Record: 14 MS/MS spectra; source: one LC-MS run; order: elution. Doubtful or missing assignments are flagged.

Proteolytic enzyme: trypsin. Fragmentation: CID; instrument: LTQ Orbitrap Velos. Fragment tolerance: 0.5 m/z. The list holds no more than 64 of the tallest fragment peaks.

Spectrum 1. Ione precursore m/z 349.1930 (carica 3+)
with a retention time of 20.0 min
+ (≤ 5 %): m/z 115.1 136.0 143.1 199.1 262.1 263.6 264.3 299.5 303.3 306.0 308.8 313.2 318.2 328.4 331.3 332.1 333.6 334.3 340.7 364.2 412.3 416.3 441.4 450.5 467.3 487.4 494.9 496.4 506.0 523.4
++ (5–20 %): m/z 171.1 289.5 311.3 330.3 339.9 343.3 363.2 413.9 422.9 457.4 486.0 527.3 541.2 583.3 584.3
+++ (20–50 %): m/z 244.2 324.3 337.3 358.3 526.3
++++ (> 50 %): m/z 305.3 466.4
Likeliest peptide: GGSEVEALRK (prob. 99%)
Calculated mass: 1044.5564 Da
Precursor error: +0.8 ppm
Explained intensity: 35%
Backbone bonds with an ion: 6 of 9
Assigned peaks:
115.1,b2
244.2,y4++
308.8,y5++
313.2,b4-H2O
330.3,y9+++
343.3,precursor-H2O+++
358.3,y6++
422.9,y7++
466.4,y8++
487.4,y4
494.9,y9++
541.2,b6-H2O

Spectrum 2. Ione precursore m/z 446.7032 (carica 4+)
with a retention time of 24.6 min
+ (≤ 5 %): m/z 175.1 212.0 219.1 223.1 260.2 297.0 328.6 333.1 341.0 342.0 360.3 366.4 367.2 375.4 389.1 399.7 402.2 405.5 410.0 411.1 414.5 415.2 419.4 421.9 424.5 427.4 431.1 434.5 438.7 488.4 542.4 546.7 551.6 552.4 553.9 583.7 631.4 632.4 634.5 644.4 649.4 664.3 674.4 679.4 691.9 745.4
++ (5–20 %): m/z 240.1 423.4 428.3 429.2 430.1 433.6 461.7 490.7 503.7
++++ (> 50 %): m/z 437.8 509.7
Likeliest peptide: no peptide assigned

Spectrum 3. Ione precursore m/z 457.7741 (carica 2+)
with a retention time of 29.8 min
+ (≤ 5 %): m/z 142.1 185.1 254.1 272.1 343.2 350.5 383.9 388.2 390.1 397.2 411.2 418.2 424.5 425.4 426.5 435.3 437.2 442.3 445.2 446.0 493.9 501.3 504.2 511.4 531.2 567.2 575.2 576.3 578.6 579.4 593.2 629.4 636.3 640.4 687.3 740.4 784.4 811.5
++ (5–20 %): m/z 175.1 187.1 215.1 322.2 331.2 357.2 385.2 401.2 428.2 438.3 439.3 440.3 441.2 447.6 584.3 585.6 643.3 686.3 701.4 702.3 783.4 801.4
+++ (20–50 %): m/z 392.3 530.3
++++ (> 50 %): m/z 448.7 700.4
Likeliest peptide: LTGLAQGVR (prob. 90%)
Calculated mass: 913.5345 Da
Precursor error: -0.9 ppm
Explained intensity: 69%
Backbone bonds with an ion: 6 of 8
Assigned peaks:
175.1,y1
187.1,a2
215.1,b2
254.1,b3-H2O
272.1,b3
331.2,y3
357.2,a4
385.2,b4
392.3,y8-H2O++
401.2,y8++
428.2,a5
438.3,b5-H2O
448.7,precursor-H2O++
530.3,y5
531.2,y5 M+1
567.2,b6-NH3
584.3,b6
643.3,y6
700.4,y7
701.4,y7 M+1
740.4,b8
783.4,y8-H2O
801.4,y8

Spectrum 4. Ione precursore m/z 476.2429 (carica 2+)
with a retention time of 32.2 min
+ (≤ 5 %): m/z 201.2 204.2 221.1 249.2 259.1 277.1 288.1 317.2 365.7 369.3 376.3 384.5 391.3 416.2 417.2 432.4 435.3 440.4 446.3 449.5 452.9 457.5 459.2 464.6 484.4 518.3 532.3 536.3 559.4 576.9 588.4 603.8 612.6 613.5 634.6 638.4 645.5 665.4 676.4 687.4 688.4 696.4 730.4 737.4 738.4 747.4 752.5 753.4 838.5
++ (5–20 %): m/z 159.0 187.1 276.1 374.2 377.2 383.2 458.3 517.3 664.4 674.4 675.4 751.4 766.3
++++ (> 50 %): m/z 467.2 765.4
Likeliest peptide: none found

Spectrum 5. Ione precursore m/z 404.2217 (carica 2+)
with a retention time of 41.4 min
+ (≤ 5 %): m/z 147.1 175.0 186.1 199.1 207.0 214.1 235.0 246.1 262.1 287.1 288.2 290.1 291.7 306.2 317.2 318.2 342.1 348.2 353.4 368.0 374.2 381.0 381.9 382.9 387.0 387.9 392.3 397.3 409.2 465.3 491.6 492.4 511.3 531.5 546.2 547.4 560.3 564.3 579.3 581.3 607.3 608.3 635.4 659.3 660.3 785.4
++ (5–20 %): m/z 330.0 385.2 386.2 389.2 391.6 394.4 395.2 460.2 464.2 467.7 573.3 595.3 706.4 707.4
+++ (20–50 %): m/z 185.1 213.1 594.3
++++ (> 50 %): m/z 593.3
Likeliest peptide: unknown

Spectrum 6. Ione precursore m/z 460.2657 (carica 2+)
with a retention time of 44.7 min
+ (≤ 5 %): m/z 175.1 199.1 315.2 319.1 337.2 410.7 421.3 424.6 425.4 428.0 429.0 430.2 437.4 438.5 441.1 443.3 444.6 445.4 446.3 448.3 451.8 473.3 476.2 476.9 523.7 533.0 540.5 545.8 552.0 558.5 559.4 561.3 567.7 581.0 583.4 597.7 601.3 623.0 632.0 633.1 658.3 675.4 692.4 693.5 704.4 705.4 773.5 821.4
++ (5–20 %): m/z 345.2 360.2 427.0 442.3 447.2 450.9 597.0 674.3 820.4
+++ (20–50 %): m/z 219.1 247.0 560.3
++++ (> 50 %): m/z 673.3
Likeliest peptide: VFLIQGDK (prob. 95%)
Calculated mass: 918.5175 Da
Precursor error: -0.7 ppm
Explained intensity: 65%
Backbone bonds with an ion: 5 of 7
Assigned peaks:
219.1,a2
247.0,b2
319.1,y3
337.2,y6++
360.2,b3
410.7,y7++
447.2,y4
448.3,y4 M+1
473.3,b4
560.3,y5
561.3,y5 M+1
601.3,b5
673.3,y6
674.3,y6 M+1
820.4,y7
821.4,y7 M+1

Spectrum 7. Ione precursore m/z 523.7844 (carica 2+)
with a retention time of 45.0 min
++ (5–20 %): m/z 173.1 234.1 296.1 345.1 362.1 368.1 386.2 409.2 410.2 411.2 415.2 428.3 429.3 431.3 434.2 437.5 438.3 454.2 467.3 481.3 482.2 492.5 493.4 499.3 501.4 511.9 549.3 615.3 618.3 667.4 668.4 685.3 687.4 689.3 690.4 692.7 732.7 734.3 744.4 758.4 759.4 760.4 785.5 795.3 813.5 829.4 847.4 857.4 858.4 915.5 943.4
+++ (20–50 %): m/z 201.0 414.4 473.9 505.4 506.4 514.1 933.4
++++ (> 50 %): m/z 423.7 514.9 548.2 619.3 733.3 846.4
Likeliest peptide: LSLNAWQSK (prob. 99%)
Calculated mass: 1045.5556 Da
Precursor error: -1.3 ppm
Explained intensity: 64%
Backbone bonds with an ion: 7 of 8
Assigned peaks:
173.1,a2
201.0,b2
234.1,y2
296.1,b3-H2O
345.1,y3-NH3
362.1,y3
410.2,b4-H2O
423.7,y7++
428.3,b4
467.3,y8++
481.3,b5-H2O
482.2,b5-NH3
499.3,b5
514.9,precursor-H2O++
548.2,y4
549.3,y4 M+1
619.3,y5
667.4,b6-H2O
668.4,b6-NH3
685.3,b6
733.3,y6
734.3,y6 M+1
785.5,a7
795.3,b7-H2O
813.5,b7
829.4,y7-NH3
846.4,y7
847.4,y7 M+1
915.5,y8-H2O
933.4,y8

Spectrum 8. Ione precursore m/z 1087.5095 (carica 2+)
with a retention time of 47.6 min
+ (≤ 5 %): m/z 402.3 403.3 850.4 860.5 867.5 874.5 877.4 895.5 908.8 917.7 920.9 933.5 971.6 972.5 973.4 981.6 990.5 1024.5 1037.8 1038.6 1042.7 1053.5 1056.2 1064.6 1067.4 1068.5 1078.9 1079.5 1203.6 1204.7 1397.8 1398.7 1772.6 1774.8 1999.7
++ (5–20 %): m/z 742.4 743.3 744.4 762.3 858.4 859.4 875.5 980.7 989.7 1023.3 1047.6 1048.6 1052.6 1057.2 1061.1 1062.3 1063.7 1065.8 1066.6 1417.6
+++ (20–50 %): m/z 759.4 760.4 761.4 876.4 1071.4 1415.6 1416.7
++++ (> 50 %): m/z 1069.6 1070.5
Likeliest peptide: no confident match

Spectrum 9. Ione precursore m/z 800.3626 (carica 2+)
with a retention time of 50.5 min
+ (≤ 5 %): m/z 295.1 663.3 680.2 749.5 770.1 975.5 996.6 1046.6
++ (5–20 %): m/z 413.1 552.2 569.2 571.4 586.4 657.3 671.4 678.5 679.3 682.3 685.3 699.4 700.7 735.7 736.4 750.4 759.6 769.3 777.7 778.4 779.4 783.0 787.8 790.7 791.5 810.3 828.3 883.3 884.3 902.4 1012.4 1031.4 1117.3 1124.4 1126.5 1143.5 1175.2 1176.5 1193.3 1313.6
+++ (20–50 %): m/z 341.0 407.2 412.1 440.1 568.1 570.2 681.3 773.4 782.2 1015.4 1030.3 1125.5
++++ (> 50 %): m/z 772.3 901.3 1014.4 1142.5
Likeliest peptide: unknown

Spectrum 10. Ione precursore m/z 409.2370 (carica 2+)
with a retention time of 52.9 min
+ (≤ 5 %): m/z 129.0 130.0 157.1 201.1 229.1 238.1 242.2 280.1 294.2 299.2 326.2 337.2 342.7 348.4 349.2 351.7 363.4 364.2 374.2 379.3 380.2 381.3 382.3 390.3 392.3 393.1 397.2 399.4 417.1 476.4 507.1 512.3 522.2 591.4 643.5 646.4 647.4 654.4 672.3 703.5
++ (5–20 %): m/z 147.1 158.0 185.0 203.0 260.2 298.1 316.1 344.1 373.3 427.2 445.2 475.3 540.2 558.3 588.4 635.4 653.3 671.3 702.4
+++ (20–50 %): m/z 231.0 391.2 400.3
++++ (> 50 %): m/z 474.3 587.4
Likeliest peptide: DDLTILK (prob. 45%) or DDLTLLK (prob. 45%)
Leucine and isoleucine cannot be told apart here.
Assigned peaks, taking the likeliest candidate:
130.0,y1-NH3
147.1,y1
203.0,a2
231.0,b2
260.2,y2
294.2,y5++
316.1,a3
326.2,b3-H2O
344.1,b3
351.7,y6++
373.3,y3
374.2,y3 M+1
400.3,precursor-H2O++
427.2,b4-H2O
445.2,b4
474.3,y4
475.3,y4 M+1
540.2,b5-H2O
558.3,b5
587.4,y5
588.4,y5 M+1
653.3,b6-H2O
654.4,b6-H2O M+1
671.3,b6
672.3,b6 M+1
702.4,y6
703.5,y6 M+1

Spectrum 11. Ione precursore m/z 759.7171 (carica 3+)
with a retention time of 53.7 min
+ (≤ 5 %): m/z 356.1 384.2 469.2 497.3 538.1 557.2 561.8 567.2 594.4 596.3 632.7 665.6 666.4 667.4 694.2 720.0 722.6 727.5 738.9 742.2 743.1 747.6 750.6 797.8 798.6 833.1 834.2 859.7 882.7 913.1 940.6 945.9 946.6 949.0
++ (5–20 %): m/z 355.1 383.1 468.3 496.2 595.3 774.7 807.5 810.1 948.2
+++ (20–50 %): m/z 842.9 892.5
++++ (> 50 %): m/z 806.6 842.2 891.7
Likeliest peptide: no reliable match

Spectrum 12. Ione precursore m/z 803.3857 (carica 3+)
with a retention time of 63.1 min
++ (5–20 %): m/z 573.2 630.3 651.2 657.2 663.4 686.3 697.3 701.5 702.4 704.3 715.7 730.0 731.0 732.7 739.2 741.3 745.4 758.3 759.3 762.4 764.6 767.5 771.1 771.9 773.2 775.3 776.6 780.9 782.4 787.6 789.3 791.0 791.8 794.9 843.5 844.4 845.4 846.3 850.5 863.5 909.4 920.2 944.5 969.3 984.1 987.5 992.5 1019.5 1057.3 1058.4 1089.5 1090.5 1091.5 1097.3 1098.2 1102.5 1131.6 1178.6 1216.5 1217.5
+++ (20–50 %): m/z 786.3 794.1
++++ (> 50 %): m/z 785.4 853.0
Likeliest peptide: unknown

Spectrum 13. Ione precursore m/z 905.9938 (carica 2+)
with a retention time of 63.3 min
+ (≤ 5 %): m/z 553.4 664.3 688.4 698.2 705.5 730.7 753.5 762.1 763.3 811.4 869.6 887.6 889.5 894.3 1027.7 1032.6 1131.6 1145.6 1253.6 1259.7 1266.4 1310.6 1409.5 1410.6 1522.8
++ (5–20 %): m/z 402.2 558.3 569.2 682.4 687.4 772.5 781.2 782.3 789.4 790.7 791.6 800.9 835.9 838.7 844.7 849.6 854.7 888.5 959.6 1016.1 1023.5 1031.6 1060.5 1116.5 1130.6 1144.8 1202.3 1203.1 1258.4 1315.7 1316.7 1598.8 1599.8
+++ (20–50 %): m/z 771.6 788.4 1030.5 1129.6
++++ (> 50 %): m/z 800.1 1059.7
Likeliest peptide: none found

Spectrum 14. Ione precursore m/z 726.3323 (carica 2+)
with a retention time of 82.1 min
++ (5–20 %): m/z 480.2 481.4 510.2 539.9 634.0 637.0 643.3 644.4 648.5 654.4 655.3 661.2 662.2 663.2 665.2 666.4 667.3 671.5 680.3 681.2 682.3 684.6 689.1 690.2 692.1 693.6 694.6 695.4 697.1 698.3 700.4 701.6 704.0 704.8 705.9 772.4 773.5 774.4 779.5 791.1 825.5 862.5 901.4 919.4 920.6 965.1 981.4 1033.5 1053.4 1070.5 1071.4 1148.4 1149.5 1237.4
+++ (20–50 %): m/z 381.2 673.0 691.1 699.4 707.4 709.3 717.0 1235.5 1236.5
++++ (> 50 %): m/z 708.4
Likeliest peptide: unidentified